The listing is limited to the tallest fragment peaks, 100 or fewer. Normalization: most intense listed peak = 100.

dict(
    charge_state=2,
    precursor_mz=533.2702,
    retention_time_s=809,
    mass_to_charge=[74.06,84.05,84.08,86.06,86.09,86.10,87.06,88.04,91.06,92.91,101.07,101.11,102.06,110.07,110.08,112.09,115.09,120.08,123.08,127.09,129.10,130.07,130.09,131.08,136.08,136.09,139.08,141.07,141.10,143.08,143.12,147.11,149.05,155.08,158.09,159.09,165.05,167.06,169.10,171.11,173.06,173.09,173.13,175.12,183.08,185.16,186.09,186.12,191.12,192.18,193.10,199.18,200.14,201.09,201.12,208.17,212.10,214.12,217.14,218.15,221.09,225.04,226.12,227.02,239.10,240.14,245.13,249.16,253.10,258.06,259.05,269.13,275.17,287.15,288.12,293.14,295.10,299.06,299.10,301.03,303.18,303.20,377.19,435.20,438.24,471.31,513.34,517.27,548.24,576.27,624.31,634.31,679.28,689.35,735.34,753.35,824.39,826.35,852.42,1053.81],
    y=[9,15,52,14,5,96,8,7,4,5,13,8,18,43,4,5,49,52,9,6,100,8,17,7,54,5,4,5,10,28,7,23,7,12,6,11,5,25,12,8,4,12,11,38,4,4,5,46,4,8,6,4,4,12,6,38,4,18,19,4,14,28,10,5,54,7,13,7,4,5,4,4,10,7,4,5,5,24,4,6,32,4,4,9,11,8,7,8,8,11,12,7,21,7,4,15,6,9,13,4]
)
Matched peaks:
y1 +R 175.12
y2 +Q 303.18
y5 +SAD 576.27
y6 +L 689.35
y7 +Y 852.42
b2 +NV 214.12
b3 +Y 377.19
y1-NH3 158.09
a1 87.06
a2 186.12
Imm-Q-NH3 84.05
Imm-L/I 86.10
Imm-D 88.04
Imm-Q 101.07
Imm-R-NH3 112.09
Imm-Y 136.08
Likeliest peptide: NVYLSADQR [98%]
Mods: none
Chemical formula: C45H72N14O16
Error: +0.7 ppm
Protein match: Pantothenate synthetase (panC, A0A0K2G7K0)
Residues: 195-203
Observed mass: 1064.526 Da
Order taken from the database: N1-V2, S5-D7

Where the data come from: Sample from Nitrospira moscoviensis. Recorded for this sample: strain: M-1; genome: NZ_CP011801.1; material: cells; medium: NOB mineral salts medium with nitrite; setting: membrane bioreactor, steady state; extract: membrane protein fraction (DDM solubilised). The protease here was trypsin. Recorded on Q Exactive.